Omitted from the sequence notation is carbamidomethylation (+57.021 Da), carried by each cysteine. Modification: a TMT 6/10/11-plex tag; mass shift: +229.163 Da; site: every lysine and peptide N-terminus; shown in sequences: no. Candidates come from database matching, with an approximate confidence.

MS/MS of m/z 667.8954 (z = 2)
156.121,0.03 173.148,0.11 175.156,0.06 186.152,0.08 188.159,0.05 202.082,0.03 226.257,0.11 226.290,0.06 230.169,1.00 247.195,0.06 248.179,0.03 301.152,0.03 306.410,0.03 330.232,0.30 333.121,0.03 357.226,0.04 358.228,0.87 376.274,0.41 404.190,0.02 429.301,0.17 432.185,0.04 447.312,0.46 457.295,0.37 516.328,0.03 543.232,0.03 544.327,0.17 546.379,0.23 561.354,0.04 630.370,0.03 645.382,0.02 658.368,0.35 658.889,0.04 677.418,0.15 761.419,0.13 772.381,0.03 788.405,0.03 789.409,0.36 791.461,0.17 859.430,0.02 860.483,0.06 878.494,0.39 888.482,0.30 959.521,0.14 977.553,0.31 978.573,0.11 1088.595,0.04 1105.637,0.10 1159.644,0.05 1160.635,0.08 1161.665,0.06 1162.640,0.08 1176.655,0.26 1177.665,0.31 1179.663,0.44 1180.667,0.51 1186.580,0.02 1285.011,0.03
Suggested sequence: QVSNMVAK
ID confidence: near certain, 99%
Modifications: only the fixed ones | Calculated mass: 1333.7794 Da | Cleavages seen: 7 of 7 | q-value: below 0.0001
Annotation:
ion	m/z
y1	376.274
y2	447.312
y3	546.379
y4	677.418
y5	791.461
y6	878.494
y7	977.553
b1	358.228
b2	457.295
b3	544.327
b4	658.368
b5	789.409
b6	888.482
b7	959.521
y6-H2O	860.483
b5-NH3	772.381
a1	330.232
a2	429.301
a3	516.328
a4	630.370
a5	761.419
precursor-H2O++	658.889
int(SN)	202.082
int(VSN)	301.152
int(SNM)	333.121
intact tag	230.169

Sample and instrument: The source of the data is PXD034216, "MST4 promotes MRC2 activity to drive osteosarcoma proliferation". The sample material stems from Homo sapiens. Experimental condition: strain: SaOS-2; material: osteosarcoma cells; tmt mix: MST4 overexpression and empty vector control, three replicates each. The enzyme used for digestion was trypsin. Acquisition: HCD on Orbitrap Fusion.